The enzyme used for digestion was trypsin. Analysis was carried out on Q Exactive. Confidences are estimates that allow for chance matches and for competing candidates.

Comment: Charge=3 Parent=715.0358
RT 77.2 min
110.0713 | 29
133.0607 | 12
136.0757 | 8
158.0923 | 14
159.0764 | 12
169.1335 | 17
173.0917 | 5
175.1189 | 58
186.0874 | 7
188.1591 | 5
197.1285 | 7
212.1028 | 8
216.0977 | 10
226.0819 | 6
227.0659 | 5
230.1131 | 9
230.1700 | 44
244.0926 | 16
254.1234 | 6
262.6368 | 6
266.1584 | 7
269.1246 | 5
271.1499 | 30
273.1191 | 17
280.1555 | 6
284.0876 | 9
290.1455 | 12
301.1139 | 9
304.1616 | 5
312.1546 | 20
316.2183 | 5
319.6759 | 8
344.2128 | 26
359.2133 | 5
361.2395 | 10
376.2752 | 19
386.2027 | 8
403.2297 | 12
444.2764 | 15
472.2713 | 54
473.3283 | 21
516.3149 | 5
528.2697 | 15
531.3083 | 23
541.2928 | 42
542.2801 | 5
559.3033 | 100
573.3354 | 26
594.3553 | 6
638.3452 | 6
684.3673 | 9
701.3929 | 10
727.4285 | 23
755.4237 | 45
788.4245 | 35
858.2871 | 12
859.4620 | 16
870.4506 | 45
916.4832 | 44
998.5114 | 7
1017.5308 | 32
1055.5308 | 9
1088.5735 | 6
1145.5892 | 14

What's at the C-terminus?
R, arginine.

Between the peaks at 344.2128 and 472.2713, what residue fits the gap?
The peaks are 128.0585 apart, matching glutamine (Q) with residue mass 128.0586.

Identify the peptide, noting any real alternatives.
[TMT6plex]-NQSPVDQGATGASQGLLDR (prob. 0.99)

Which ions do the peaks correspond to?
175.1189 is y1, 290.1455 is y2, 403.2297 is y3, 516.3149 is y4, 573.3354 is y5, 701.3929 is y6, 788.4245 is y7, 859.4620 is y8, 916.4832 is y9, 1017.5308 is y10, 1088.5735 is y11, 1145.5892 is y12, 344.2128 is b1, 472.2713 is b2, 559.3033 is b3, 755.4237 is b5, 870.4506 is b6, 998.5114 is b7, 1055.5308 is b8, 158.0923 is y1-NH3, 273.1191 is y2-NH3, 386.2027 is y3-NH3, 684.3673 is y6-NH3, 541.2928 is b3-H2O, 542.2801 is b3-NH3, 638.3452 is b4-H2O, 316.2183 is a1, 444.2764 is a2, 531.3083 is a3, 727.4285 is a5, 159.0764 is TG internal, 169.1335 is PV-CO internal, 173.0917 is AT internal, 186.0874 is QG internal, 197.1285 is PV internal, 212.1028 is GAT-H2O internal, 216.0977 is QS internal, 230.1131 is GAT internal, 244.0926 is DQ internal, 301.1139 is DQG internal, 312.1546 is PVD internal, 230.1700 is cleaved tag

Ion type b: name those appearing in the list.
b1, b2, b3, b5, b6, b7 and b8.

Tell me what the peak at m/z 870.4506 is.
The ion b6 gives the peak at m/z 870.4506; it corresponds to the first 6 residues (NQSPVD), charge 1+.

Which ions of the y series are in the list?
y1, y2, y3, y4, y5, y6, y7, y8, y9, y10, y11 and y12.